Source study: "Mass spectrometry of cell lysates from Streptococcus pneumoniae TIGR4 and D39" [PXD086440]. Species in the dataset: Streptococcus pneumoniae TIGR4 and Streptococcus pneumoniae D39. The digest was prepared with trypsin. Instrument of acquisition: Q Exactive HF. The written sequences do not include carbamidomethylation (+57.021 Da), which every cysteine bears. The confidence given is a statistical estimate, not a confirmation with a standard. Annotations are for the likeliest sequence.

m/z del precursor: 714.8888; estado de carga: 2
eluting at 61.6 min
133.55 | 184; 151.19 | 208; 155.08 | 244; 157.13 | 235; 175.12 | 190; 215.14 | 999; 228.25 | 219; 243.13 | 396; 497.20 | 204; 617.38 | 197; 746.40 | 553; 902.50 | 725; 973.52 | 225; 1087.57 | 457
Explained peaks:
175.12: y1
215.14: a2
243.13: b2
746.40: y6
902.50: y8
973.52: y9
1087.57: y10
Possible identities:
* EIVNAGVEEVTIR - firm
PTMs: none
Elemental formula: C61H105N17O22
Theoretical neutral mass: 1427.7620 Da
Intensity explained: 70%
Backbone bonds with an ion: 6 of 12
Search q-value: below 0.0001
Protein match: DNA-directed RNA polymerase subunit beta' (rpoC, Q04IK7)
Position in protein: 875-887